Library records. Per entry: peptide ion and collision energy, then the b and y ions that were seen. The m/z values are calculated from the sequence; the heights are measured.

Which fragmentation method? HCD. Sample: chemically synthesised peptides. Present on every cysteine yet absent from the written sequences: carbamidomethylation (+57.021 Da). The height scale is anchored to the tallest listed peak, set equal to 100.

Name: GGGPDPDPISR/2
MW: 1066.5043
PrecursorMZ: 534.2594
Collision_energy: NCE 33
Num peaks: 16
115.050 1 b2
172.072 2 b3
175.119 3 y1
262.151 5 y2
269.124 3 b4
342.687 18 y6²⁺
384.151 11 b5
400.201 2 y7²⁺
448.727 14 y8²⁺
472.288 82 y4
477.238 7 y9²⁺
587.315 6 y5
596.231 3 b7
684.367 100 y6
799.394 13 y7
896.447 3 y8

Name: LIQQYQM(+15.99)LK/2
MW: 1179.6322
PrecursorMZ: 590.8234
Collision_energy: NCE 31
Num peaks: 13
147.113 66 y1
227.175 63 b2
260.197 29 y2
349.681 10 y5²⁺
355.234 29 b3
407.232 56 y3
477.739 22 y7²⁺
535.291 46 y4
698.354 90 y5
826.413 73 y6
921.450 5 b7
954.471 100 y7
1067.555 5 y8

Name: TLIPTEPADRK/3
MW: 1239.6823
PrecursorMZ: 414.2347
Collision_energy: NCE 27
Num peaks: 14
215.139 52 b2
293.669 15 y5²⁺
303.214 6 y2
328.223 5 b3
358.190 1 y6²⁺
408.714 4 y7²⁺
418.241 2 y3
457.241 100 y8²⁺
489.278 4 y4
513.783 24 y9²⁺
586.331 52 y5
715.373 16 y6
816.421 20 y7
913.474 5 y8

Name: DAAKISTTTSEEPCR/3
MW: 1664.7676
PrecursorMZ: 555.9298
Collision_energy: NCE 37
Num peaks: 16
175.119 26 y1
187.071 23 b2
216.605 15 y3²⁺
258.108 5 b3
335.150 9 y2
386.203 7 b4
432.202 100 y3
499.287 12 b5
561.245 39 y4
586.320 7 b6
687.367 7 b7
690.288 32 y5
777.320 42 y6
788.415 3 b8
878.367 15 y7
979.415 2 y8

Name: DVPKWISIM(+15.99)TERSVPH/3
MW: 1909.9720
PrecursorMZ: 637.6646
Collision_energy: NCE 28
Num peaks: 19
156.077 40 y1
215.103 17 b2
253.130 100 y2
486.732 6 y8²⁺
543.274 9 y9²⁺
586.790 31 y10²⁺
626.330 9 b5
643.332 37 y11²⁺
736.372 83 y12²⁺
736.882 51 b12²⁺
739.414 6 b6
780.398 9 b13²⁺
800.419 17 y13²⁺
825.421 6 y7
826.446 3 b7
829.932 20 b14²⁺
848.946 37 y14²⁺
972.457 6 y8
1172.573 6 y10

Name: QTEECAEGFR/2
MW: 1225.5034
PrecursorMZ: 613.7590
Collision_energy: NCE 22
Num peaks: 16
175.119 20 y1
230.114 30 b2
322.187 12 y2
359.156 5 b3
370.163 10 y6²⁺
379.209 100 y3
434.685 14 y7²⁺
488.199 23 b4
499.206 11 y8²⁺
508.251 76 y4
549.730 6 y9²⁺
579.289 75 y5
739.319 80 y6
868.362 44 y7
997.404 48 y8
1098.452 7 y9

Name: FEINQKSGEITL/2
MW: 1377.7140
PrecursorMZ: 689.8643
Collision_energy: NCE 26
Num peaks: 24
132.102 13 y1
233.150 100 y2
277.118 98 b2
346.234 6 y3
390.202 14 b3
504.245 8 b4
517.251 18 b9²⁺
551.809 7 y10²⁺
573.793 12 b10²⁺
616.330 11 y11²⁺
619.330 4 y6
624.317 30 b11²⁺
632.304 18 b5
747.425 22 y7
760.399 6 b6
847.431 5 b7
875.483 11 y8
904.452 3 b8
989.526 43 y9
1033.495 52 b9
1102.610 39 y10
1146.579 50 b10
1231.653 4 y11
1247.627 5 b11

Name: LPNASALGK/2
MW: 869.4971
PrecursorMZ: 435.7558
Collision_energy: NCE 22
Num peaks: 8
204.134 2 y2
211.144 5 b2
330.687 2 y7²⁺
379.214 100 y8²⁺
475.287 3 y5
546.325 3 y6
660.367 17 y7
757.420 14 y8

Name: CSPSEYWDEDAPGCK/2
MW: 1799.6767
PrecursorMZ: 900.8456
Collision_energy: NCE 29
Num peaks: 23
147.113 3 y1
248.070 25 b2
307.143 5 y2
345.123 4 b3
364.165 6 y3
432.155 4 b4
461.218 88 y4
532.255 32 y5
561.197 6 b5
647.282 14 y6
724.261 5 b6
776.324 17 y7
777.314 100 y13²⁺
820.830 4 y14²⁺
891.351 39 y8
910.340 3 b7
1025.367 1 b8
1077.431 57 y9
1240.494 44 y10
1340.474 2 b11
1369.536 13 y11
1456.568 12 y12
1553.621 30 y13

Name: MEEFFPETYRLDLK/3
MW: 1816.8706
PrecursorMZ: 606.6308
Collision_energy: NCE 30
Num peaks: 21
147.113 16 y1
260.197 55 y2
261.090 51 b2
375.224 2 y3
390.133 20 b3
454.764 3 y7²⁺
488.308 1 y4
519.285 2 y8²⁺
537.201 4 b4
567.811 100 y9²⁺
641.346 42 y10²⁺
644.409 2 y5
684.270 1 b5
714.880 18 y11²⁺
779.401 37 y12²⁺
807.472 4 y6
843.922 19 y13²⁺
908.520 11 y7
1037.563 8 y8
1134.615 69 y9
1281.684 8 y10

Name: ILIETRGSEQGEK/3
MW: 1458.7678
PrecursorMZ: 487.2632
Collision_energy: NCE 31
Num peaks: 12
147.113 8 y1
227.175 12 b2
276.155 2 y2
333.177 4 y3
445.720 4 y8²⁺
461.235 3 y4
496.244 17 y9²⁺
560.765 18 y10²⁺
617.307 100 y11²⁺
673.849 54 y12²⁺
734.332 2 y7
1120.523 2 y10